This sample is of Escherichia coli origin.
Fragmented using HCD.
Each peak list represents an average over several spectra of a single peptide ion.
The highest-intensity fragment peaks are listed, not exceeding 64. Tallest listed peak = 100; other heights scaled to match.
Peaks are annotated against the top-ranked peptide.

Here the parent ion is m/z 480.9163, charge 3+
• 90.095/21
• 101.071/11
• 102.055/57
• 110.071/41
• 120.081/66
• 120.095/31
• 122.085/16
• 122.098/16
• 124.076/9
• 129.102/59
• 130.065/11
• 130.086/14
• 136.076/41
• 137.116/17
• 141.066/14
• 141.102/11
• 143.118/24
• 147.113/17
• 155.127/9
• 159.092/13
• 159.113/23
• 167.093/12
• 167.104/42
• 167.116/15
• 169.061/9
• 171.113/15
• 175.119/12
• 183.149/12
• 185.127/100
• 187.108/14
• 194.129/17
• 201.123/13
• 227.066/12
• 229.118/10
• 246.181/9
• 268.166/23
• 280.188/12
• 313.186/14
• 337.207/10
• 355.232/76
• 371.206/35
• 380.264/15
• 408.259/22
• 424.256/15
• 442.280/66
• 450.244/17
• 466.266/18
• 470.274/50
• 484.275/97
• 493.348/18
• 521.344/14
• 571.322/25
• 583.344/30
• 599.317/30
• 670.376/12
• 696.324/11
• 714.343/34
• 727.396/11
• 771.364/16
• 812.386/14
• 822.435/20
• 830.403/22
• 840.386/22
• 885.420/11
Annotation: y_1 185.127, y_3 355.232, y_4 484.275, y_5 583.344, y_6 670.376, y_7 727.396, b_3 371.206, b_4 470.274, b_5 599.317, b_6 714.343, b_7 771.364, y_1-H2O 167.116, y_4-H2O 466.266, b_8-H2O 840.386, a_4 442.280, a_5 571.322, immonium E 102.055, immonium F 120.081
Suggested sequence: R[Label:13C(6)15N(4)]FGVEDGSVEGLR[Label:13C(6)15N(4)] (prob. 99%)
Mods: a heavy SILAC label on R1 and a heavy SILAC label on R13 | Chemical formula: C48[13C]12H97N11[15N]8O21 | Calculated mass: 1439.7272 Da | Matched intensity: 48% | Cleavages seen: 9 of 12 | Protein: Trigger factor (tig, P0A850) | Position in protein: 255-267 | Protein's organism: Escherichia coli | Residues the ladder does not order: R1-G3, G11-L12